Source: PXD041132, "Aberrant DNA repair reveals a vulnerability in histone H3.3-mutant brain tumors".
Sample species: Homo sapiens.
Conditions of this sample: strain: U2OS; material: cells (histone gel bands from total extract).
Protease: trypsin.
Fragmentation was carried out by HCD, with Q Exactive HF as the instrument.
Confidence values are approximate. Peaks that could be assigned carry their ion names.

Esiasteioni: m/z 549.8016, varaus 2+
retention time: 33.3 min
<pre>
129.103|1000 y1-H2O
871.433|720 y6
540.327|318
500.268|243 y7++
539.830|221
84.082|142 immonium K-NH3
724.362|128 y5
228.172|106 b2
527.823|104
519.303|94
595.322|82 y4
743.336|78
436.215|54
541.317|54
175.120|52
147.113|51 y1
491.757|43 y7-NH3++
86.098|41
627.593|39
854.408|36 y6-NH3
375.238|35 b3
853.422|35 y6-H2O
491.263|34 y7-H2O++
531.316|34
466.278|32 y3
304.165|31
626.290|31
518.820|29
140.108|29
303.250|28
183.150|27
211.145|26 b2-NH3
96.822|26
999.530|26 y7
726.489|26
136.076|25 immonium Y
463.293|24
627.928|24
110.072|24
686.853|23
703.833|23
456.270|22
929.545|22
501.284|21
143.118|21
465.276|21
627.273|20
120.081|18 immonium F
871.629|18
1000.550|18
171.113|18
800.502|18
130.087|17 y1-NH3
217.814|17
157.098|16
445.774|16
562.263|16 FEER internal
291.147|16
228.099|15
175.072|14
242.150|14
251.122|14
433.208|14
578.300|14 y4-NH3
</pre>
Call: VKFEERYK (99%)
Calculated mass: 1097.5869 Da; Cleavages seen: 6 of 7; Protein match: Large ribosomal subunit protein eL27 (RPL27, P61353); Protein's organism: Homo sapiens; Observed mass: 1097.589 Da